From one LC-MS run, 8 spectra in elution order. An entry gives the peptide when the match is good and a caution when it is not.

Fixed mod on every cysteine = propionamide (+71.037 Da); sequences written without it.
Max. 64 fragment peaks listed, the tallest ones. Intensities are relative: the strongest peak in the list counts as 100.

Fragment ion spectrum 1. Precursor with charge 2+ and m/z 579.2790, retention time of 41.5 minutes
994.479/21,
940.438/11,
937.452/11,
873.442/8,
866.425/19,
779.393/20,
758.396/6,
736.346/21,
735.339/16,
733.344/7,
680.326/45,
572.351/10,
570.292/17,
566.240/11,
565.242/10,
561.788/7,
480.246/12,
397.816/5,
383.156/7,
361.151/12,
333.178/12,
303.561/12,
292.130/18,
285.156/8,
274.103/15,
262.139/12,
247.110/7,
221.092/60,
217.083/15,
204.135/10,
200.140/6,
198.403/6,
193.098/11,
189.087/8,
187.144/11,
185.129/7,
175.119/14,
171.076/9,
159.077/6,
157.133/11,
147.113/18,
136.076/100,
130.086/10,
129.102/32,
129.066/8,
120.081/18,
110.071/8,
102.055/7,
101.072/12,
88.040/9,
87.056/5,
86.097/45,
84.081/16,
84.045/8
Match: YGASVGE[+14.0157]FADK [90%]
Modifications: methylation on E7
Molecular formula: C52H76N12O18
Source protein: ATP synthase peripheral stalk subunit b, mitochondrial (ATP5PB, P13619)
Ion assignments: 84.08 -> Imm-K-NH3, 88.04 -> Imm-D, 101.07 -> GA-CO internal, 120.08 -> Imm-F, 129.07 -> GA internal, 129.10 -> y1-H2O, 130.09 -> y1-NH3, 136.08 -> Imm-Y, 147.11 -> y1, 159.08 -> AS internal, 193.10 -> a2, 221.09 -> b2, 262.14 -> y2, 292.13 -> b3, 333.18 -> y3, 361.15 -> b4-H2O, 480.25 -> y4, 680.33 -> y6, 779.39 -> y7, 866.43 -> y8, 937.45 -> y9, 994.48 -> y10

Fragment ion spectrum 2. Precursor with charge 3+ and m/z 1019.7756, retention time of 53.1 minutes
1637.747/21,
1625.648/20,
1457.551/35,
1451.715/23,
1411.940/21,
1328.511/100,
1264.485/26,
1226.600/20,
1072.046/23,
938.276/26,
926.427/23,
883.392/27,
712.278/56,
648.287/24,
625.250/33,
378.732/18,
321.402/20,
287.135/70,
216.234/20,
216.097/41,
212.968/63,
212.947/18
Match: SQALGNQNSENETLLEGDDDTLSSM[+15.9949]DEK selected as M+1 [75%]; other [25%]
Ion assignments: 216.10 -> b2, 287.14 -> b3, 625.25 -> y5, 648.29 -> y6-CH4SO, 712.28 -> y6, 883.39 -> b9-NH3, 1328.51 -> y12, 1457.55 -> y13

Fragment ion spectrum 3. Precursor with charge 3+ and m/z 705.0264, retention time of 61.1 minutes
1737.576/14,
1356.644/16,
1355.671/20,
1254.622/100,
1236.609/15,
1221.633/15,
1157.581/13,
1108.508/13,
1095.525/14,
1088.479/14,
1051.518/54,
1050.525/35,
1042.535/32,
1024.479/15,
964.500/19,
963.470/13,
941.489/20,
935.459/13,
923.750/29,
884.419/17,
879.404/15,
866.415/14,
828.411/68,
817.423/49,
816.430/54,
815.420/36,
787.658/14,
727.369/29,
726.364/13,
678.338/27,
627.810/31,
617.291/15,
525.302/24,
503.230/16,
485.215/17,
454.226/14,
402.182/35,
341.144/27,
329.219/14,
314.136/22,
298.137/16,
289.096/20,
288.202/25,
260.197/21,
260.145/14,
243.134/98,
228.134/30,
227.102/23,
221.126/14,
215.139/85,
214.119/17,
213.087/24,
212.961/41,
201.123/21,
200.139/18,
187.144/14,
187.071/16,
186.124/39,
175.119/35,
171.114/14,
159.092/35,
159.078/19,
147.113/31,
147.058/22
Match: LEICNLTPDTLTSDSYKK selected as M+1 [98%]
Modifications: only the fixed ones
Molecular formula: C91H150N22O33S
Source protein: Calpain-2 catalytic subunit (CAPN2, Q27971)
Ion assignments: 147.11 -> y1, 215.14 -> a2, 243.13 -> b2, 314.14 -> TPD internal, 402.18 -> ICN internal, 503.23 -> CNLT internal, 525.30 -> y4, 627.81 -> y11^2+, 678.34 -> y12^2+, 726.36 -> y13-NH3^2+, 727.37 -> y6, 828.41 -> y7, 935.46 -> y16^2+, 941.49 -> y8, 1042.54 -> y9, 1157.58 -> y10, 1236.61 -> y11-H2O, 1254.62 -> y11, 1355.67 -> y12

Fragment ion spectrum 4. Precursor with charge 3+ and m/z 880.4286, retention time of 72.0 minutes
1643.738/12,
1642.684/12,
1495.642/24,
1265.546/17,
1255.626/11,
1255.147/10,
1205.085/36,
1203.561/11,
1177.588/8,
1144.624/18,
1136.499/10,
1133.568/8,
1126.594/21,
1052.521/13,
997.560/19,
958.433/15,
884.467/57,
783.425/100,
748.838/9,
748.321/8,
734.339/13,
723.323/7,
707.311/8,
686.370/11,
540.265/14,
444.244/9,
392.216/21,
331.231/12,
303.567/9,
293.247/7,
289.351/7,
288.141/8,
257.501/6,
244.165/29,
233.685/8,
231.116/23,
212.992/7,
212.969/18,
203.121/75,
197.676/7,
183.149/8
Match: MVGSYGPRPEEYEFLTPIEEAPK [90%]
Modifications: none
Molecular formula: C120H179N27O38S
Source protein: Rho GDP-dissociation inhibitor 2 (ARHGDIB, Q9TU03)
Ion assignments: 203.12 -> a2, 231.12 -> b2, 244.17 -> y2, 288.14 -> b3, 392.22 -> y7^2+, 444.24 -> y4, 540.27 -> PIEEA internal, 686.37 -> y6, 748.32 -> b13^2+, 783.43 -> y7, 884.47 -> y8, 997.56 -> y9, 1144.62 -> y10, 1205.09 -> y21^2+, 1495.64 -> b13

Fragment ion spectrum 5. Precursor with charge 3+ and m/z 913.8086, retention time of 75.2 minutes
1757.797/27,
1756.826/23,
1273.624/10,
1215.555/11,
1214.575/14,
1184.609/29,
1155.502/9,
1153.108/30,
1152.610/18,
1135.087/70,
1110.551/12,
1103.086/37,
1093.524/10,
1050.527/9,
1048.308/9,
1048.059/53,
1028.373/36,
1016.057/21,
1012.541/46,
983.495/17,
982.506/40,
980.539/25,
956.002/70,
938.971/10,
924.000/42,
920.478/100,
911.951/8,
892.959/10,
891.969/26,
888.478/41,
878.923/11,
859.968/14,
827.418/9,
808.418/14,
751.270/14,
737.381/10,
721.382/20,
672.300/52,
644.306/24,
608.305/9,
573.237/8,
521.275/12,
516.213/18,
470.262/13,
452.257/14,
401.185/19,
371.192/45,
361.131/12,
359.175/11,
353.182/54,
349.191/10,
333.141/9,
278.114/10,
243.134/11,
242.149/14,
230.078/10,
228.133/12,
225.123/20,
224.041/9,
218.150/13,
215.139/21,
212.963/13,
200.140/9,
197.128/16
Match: EIQVCALAGPNQGIAEILM[+15.9949]NRPSAR selected as M+1 [85%]; other [15%]
Modifications: oxidation on M19
Molecular formula: C115H196N36O37S2
Source protein: Enoyl-CoA hydratase domain-containing protein 2, mitochondrial (ECHDC2, Q2TBT3)
Ion assignments: 200.14 -> QV-CO internal, 215.14 -> a2, 225.12 -> b2-H2O, 228.13 -> QV internal, 242.15 -> IQ internal, 243.13 -> b2, 353.18 -> b3-H2O, 359.18 -> CAL internal, 371.19 -> b3, 452.26 -> b4-H2O, 470.26 -> b4, 644.31 -> b5, 859.97 -> y16-CH4SO^2+, 888.48 -> y17-CH4SO^2+, 891.97 -> y16^2+, 920.48 -> y17^2+, 924.00 -> y18-CH4SO^2+, 956.00 -> y18^2+, 980.54 -> y19-CH4SO^2+, 1012.54 -> y19^2+, 1016.06 -> y20-CH4SO^2+, 1048.06 -> y20^2+, 1103.09 -> y21-CH4SO^2+, 1135.09 -> y21^2+, 1152.61 -> y22-CH4SO^2+, 1153.11 -> y22-CH4SO^2+ iso1, 1184.61 -> y22^2+

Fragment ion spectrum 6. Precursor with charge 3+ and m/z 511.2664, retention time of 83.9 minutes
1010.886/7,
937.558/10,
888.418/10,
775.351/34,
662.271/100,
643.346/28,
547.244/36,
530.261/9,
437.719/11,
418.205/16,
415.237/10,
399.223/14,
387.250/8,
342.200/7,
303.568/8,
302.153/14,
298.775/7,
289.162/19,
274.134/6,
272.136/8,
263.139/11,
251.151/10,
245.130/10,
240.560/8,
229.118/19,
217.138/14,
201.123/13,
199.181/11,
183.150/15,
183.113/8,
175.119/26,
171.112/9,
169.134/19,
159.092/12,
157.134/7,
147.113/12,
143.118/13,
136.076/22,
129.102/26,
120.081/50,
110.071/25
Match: LMGILDILDEENR selected as M+1 [99%]
Modifications: none
Molecular formula: C65H111N17O23S
Source protein: Unconventional myosin-VI (MYO6, E1BPK6)
Ion assignments: 143.12 -> GI-CO internal, 171.11 -> GI internal, 175.12 -> y1, 201.12 -> LD-CO internal, 217.14 -> a2, 229.12 -> LD internal, 245.13 -> b2, 272.14 -> y2-NH3, 289.16 -> y2, 302.15 -> b3, 342.20 -> ILD internal, 399.22 -> GILD internal, 415.24 -> b4, 418.21 -> y3, 547.24 -> y4, 643.35 -> b6, 662.27 -> y5, 775.35 -> y6

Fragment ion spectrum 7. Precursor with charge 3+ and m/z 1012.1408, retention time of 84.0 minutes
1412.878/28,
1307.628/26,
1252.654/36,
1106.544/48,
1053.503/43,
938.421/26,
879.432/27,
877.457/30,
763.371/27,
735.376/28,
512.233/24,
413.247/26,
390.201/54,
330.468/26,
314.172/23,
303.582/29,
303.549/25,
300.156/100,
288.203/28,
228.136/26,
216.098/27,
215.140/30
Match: GIEIPEGTDYEMDSQFLTEIMEINEK selected as M+3 [60%]; other [40%]
Ion assignments: 300.16 -> b3, 390.20 -> y3, 413.25 -> b4, 763.37 -> y6, 1106.54 -> y9

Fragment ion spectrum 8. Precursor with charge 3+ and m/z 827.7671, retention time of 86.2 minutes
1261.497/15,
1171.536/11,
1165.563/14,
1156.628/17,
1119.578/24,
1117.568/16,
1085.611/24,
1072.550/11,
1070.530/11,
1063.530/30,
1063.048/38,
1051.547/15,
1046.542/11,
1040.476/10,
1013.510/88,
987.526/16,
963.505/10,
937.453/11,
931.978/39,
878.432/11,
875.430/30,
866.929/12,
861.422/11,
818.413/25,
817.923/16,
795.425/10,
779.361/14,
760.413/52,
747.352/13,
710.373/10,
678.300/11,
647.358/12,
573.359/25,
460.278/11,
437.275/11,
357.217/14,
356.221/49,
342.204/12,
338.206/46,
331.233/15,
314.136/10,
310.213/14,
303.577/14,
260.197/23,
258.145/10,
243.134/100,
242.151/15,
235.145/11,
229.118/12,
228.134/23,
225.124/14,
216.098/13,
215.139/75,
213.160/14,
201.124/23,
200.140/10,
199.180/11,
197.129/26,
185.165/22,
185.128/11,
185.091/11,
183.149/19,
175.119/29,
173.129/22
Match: ELLVYLDDPEHAVQDAVLEALK selected as M+1 [99%]
Modifications: none
Molecular formula: C112H178N26O37
Source protein: Dynein axonemal assembly factor 5 (DNAAF5, G3N314)
Ion assignments: 185.13 -> AL internal, 185.17 -> LV-CO internal, 200.14 -> VQ-CO internal, 201.12 -> LD-CO internal, 213.16 -> LV internal, 215.14 -> a2, 225.12 -> b2-H2O, 228.13 -> VQ internal, 229.12 -> LD internal, 243.13 -> b2, 260.20 -> y2, 331.23 -> y3, 338.21 -> b3-H2O, 342.20 -> VLE internal, 356.22 -> b3, 437.28 -> b4-H2O, 460.28 -> y4, 573.36 -> y5, 647.36 -> y12^2+, 760.41 -> y14^2+, 817.92 -> y15^2+, 866.93 -> y16-NH3^2+, 875.43 -> y16^2+, 931.98 -> y17^2+, 1013.51 -> y18^2+, 1063.05 -> y19^2+, 1085.61 -> y10, 1119.58 -> y20^2+

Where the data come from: The biological material was derived from Bos taurus. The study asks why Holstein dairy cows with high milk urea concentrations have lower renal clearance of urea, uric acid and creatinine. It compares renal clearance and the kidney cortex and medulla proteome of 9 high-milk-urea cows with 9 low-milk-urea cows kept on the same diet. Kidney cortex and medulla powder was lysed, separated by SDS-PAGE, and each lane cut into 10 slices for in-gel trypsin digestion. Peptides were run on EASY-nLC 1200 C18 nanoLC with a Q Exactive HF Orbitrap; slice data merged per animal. Conditions of this sample: strain: German Holstein; material: kidney cortex and medulla; medium: total mixed ration, 15% crude protein. Protease: trypsin. The mass spectrometer was Q Exactive HF.